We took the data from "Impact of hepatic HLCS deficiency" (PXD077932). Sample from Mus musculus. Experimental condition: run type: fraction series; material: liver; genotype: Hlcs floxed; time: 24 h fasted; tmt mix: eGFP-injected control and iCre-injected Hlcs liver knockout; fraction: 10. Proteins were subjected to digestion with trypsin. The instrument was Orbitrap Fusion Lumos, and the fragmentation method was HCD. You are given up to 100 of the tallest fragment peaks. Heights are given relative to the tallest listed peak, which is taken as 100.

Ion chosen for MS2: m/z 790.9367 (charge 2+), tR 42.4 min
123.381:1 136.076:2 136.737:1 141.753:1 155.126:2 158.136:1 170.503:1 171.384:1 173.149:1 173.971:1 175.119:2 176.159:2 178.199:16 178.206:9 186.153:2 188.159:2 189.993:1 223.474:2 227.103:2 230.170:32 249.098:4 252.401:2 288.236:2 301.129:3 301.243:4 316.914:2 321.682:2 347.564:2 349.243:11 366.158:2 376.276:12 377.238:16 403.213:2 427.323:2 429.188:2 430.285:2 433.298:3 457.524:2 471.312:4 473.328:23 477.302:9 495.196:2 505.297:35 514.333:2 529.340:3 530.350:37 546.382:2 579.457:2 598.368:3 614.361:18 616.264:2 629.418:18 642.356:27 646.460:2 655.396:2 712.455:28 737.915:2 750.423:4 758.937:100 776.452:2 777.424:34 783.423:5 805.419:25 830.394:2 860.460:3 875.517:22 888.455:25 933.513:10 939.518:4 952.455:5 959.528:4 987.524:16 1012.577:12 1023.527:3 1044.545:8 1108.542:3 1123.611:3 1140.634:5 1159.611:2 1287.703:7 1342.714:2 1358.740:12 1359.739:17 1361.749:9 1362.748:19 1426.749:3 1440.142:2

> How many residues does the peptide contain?
9 residues in total.

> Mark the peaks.
136.08 -> imm Y, 230.17 -> cleaved tag, 349.24 -> a1, 376.28 -> y1, 377.24 -> b1, 403.21 -> b4(2+), 429.19 -> internal QHY, 473.33 -> y2, 477.30 -> a2, 505.30 -> b2, 530.35 -> y3, 614.36 -> a3, 629.42 -> y4, 642.36 -> b3, 712.46 -> y5-64, 758.94 -> precursor-64(2+), 776.45 -> y5, 777.42 -> a4, 805.42 -> b4, 875.52 -> y6-64, 888.46 -> b5-64, 939.52 -> y6, 952.46 -> b5, 987.52 -> b6-64, 1012.58 -> y7-64, 1044.55 -> b7-64, 1108.54 -> b7, 1140.63 -> y8-64

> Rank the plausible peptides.
[TMT6plex]-FQHYM[Oxidation]VGPK[TMT6plex]
Reliability: near certain
Also possible: -

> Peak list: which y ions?
y1, y2, y3, y4, y5 and y6.

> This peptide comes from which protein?
Indolethylamine N-methyltransferase (Inmt, P40936), residues 202 to 210.

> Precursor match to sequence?
Theoretical m/z = 790.9366, thus error = +0.1 ppm.

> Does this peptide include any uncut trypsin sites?
No.